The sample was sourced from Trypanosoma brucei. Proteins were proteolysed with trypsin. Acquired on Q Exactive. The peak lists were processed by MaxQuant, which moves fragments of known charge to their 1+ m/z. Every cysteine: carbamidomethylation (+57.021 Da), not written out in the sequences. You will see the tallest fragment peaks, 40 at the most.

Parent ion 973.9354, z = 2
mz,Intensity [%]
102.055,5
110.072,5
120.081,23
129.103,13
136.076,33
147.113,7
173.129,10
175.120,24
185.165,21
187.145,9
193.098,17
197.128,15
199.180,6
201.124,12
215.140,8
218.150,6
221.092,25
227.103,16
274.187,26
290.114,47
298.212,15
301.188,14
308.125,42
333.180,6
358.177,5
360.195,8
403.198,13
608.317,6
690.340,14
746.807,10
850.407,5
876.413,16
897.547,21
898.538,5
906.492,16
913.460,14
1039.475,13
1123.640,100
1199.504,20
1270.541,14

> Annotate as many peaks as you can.
Imm-Y (136.076) | y2 (274.187) | y1 (175.120) | Imm-F (120.081) | y9 (1199.504) | y7 (876.413) | b2-H2O (197.128) | y10 (1270.541) | y6 (690.340) | y8 (1039.475) | a2 (187.145) | b2 (215.140) | Imm-E (102.055)

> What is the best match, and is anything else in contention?
LTADEFACYWTAEDVR
Probability correct: 0.99
Alternative assignments: none found

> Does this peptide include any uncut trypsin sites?
Count: 0.